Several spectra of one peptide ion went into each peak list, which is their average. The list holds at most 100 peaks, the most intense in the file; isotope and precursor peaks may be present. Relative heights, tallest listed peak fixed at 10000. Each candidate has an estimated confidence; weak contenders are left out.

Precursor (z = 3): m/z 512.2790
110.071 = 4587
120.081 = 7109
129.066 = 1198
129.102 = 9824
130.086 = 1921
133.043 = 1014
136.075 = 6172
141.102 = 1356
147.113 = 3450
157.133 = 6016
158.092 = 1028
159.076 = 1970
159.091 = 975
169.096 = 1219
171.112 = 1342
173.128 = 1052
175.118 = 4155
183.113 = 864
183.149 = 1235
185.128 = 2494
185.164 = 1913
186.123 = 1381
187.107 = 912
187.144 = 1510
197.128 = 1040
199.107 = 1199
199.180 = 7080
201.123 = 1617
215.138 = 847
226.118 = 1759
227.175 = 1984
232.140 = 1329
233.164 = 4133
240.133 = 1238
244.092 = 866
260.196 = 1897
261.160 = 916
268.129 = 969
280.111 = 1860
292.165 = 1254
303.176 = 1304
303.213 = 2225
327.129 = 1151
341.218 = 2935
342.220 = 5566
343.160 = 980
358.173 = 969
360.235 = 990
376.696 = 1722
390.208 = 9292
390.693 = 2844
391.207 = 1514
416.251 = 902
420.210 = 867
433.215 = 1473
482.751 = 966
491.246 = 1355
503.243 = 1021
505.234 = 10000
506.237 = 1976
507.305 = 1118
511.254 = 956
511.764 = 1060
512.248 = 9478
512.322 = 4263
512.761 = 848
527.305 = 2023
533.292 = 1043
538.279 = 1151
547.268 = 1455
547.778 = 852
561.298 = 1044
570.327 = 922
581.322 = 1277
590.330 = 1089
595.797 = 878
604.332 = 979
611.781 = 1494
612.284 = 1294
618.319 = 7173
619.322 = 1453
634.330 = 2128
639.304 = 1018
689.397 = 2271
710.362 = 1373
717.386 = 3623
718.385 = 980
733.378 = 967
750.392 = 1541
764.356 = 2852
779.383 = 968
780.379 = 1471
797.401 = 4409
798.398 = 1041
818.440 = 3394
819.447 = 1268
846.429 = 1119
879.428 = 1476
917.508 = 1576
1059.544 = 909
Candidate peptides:
* ALYKNVEVLDSGAR: 99%
Chemical formula: C67H111N19O22; Theoretical neutral mass: 1533.8151 Da; Intensity explained: 32%; Bond coverage: 10 of 13
Peak assignments:
Imm-Y 136.08
a2 157.13
y1-NH3 158.09
y1 175.12
b2 185.13
y3 303.18
NVE internal 343.16
y4 390.21
y4 13C 391.21
y5 505.23
y5 13C 506.24
b5 590.33
y6 618.32
y6 13C 619.32
b6 689.40
y7 717.39
y7 13C 718.39
b7 818.44
b7 13C 819.45
y8 846.43
b8 917.51
y10 1059.54

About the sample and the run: Sample source (organism): Escherichia coli. Fragmentation mode: HCD.